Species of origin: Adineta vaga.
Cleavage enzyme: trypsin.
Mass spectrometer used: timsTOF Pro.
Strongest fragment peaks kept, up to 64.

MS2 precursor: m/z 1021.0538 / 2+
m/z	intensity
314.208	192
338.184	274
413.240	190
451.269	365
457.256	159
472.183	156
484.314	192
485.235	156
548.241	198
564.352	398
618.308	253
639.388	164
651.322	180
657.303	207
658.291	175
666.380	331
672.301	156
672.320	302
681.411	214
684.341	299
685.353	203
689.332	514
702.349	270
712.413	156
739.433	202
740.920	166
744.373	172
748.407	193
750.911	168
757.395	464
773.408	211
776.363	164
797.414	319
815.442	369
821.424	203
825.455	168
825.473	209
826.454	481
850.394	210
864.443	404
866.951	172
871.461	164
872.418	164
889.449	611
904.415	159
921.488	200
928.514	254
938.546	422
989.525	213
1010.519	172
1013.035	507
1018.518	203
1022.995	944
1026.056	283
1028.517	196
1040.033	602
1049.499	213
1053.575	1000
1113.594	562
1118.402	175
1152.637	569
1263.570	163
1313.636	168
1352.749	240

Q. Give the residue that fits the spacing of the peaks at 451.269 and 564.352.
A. The gap comes to 113.083. The residue that fits is leucine or isoleucine (L/I), residue mass 113.084.

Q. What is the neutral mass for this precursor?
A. Take the m/z, subtract 1.00728, multiply what remains by 2, and you get 2040.093 Da.

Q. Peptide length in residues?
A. Residues: 17.

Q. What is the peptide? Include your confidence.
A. TLVSKC[+57.0215]SLVDLNFLLYR, 90%

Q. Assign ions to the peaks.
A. b3 = 314.208; y2 = 338.184; y3 = 451.269; y4 = 564.352; y6 = 825.455; b8-H2O = 871.461; y7 = 938.546; y8 = 1053.575; y9 = 1152.637; y11 = 1352.749